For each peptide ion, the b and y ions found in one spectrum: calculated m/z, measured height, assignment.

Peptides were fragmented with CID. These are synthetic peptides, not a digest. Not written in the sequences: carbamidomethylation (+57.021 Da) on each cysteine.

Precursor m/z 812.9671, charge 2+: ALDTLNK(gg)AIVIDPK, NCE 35
244.166 [49] y2+
300.155 [3] b3+
359.193 [26] y3+
401.203 [7] b4+
471.256 [1] b8++
472.277 [16] y4+
499.306 [1] y8++
514.287 [6] b5+
527.798 [1] b9++
556.327 [4] y9++
571.345 [71] y5+
577.332 [2] b10++
612.869 [4] y10++
628.330 [6] b6+
633.874 [1] b11++
663.393 [28] y11++
684.429 [24] y6+
691.388 [2] b12++
720.906 [28] y12++
739.914 [2] b13++
755.466 [72] y7+
777.448 [7] y13++
870.468 [19] b7+
941.505 [14] b8+
997.604 [19] y8+
1054.589 [46] b9+
1111.647 [44] y9+
1153.658 [28] b10+
1224.731 [9] y10+
1266.742 [51] b11+
1325.779 [3] y11+
1381.769 [100] b12+
1440.806 [3] y12+

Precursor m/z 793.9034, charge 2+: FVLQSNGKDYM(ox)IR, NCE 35
247.144 [12] b2+
288.203 [4] y2+
360.228 [8] b3+
488.287 [8] b4+
550.264 [8] y9++
575.319 [4] b5+
598.302 [54] y4+
614.293 [19] y10++
650.306 [8] b11++
670.835 [100] y11++
689.362 [4] b6+
713.329 [38] y5+
720.369 [15] y12++
746.383 [8] b7+
841.424 [8] y6+
898.445 [23] y7+
989.505 [46] b9+
1012.488 [27] y8+
1099.520 [58] y9+
1152.568 [4] b10+
1227.579 [12] y10+
1340.663 [12] y11+
1412.688 [4] b12+

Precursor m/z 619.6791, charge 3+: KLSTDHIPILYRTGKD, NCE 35
242.186 [2] b2+
262.140 [7] y2+
329.218 [2] b3+
341.680 [10] b6++
398.222 [11] b7++
420.209 [2] y4+
426.732 [3] y7++
446.748 [4] b8++
483.274 [3] y8++
503.290 [13] b9++
531.801 [100] y9++
545.293 [10] b5+
559.832 [12] b10++
576.310 [23] y5+
588.343 [11] y10++
641.364 [3] b11++
656.872 [4] y11++
682.352 [27] b6+
714.386 [2] y12++
719.414 [10] b12++
739.373 [13] y6+
764.910 [3] y13++
769.938 [3] b13++
795.436 [60] b7+
798.449 [17] b14++
808.426 [36] y14++
852.457 [22] y7+
862.496 [9] b15++
864.968 [39] y15++
965.541 [7] y8+
1005.573 [1] b9+
1062.594 [31] y9+